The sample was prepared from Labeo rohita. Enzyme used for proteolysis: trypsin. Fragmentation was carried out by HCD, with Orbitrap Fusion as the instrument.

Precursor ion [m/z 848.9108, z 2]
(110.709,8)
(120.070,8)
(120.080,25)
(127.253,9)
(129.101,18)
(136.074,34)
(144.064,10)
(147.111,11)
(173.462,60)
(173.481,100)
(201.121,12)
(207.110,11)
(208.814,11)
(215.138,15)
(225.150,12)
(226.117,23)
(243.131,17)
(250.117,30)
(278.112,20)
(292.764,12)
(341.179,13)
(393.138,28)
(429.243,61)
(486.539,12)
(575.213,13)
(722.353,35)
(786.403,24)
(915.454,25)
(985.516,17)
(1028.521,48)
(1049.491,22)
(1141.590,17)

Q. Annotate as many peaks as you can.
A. 147.11 [y1] | 429.24 [y4] | 786.40 [y8] | 915.45 [y9] | 1028.52 [y10] | 278.11 [b2] | 393.14 [b3] | 129.10 [y1-H2O] | 250.12 [a2] | 136.07 [immonium Y]

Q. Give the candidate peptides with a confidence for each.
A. NYDYILETGQAPQGK (prob. 99%)

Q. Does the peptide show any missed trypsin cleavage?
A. There are none.

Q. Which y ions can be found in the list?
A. y1, y4, y8, y9 and y10.

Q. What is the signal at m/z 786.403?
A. Peak m/z 786.403 -> y8: the last 8 residues (TGQAPQGK), charge 1+.